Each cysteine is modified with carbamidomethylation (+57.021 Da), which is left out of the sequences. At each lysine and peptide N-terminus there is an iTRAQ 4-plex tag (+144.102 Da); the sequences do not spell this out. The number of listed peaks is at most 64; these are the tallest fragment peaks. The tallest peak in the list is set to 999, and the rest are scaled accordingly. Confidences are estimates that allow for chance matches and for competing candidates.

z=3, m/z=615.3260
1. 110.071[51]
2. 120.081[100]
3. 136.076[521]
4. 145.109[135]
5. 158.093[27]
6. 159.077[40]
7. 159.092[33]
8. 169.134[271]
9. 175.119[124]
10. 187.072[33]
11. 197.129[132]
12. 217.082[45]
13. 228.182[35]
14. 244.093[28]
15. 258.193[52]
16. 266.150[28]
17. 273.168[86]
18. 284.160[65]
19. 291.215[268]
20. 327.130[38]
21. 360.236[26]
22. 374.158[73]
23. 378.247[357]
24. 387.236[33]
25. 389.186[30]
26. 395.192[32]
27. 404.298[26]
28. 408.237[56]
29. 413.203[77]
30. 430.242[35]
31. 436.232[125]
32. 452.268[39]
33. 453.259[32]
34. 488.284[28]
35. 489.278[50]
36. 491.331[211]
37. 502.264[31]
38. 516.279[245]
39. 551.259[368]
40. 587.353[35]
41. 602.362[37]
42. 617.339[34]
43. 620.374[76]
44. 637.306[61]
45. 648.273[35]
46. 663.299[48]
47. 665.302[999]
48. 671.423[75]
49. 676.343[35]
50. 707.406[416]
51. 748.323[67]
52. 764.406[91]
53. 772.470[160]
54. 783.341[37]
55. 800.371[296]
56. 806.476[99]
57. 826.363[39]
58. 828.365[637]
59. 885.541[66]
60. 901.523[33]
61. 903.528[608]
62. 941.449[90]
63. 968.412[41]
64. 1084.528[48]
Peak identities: 136.08: Y immonium, 145.11: tag ion, 169.13: int. PV-CO, 197.13: int. PV, 217.08: int. SE, 266.15: int. PVS-H2O, 273.17: b2, 284.16: int. PVS, 291.22: y1, 360.24: y2-H2O, 378.25: y2, 408.24: a3, 413.20: int. PVSE, 436.23: b3, 452.27: y7++, 491.33: y3, 551.26: b4, 602.36: y4-H2O, 620.37: y4, 637.31: a5, 648.27: b5-NH3, 665.30: b5, 707.41: y5, 800.37: a6, 806.48: y6, 828.37: b6, 903.53: y7, 941.45: b7
Rank 1: GAYDNYIPVSELSK
Assignment confidence: almost certain, 99%
PTMs: only the fixed ones; Molecular formula: C78[13C]6H130N18[15N]2O26; Precursor mass error: -2.5 ppm; Intensity explained: 76%; Backbone bonds with an ion: 12 of 13; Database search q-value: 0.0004; Source protein: Cylicin-2 (Cylc2, A0A571BEE2); Position in protein: 12-25; Cleavage: one end was not made by the enzyme; Order not shown by the fragments: G1-A2

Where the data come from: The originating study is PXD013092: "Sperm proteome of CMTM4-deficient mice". Species of origin: Mus musculus. Sample conditions: material: sperm; itraq mix: Cmtm4 knockout and wild type. The proteins underwent trypsin digestion. Tandem mass spectra were obtained on Q Exactive.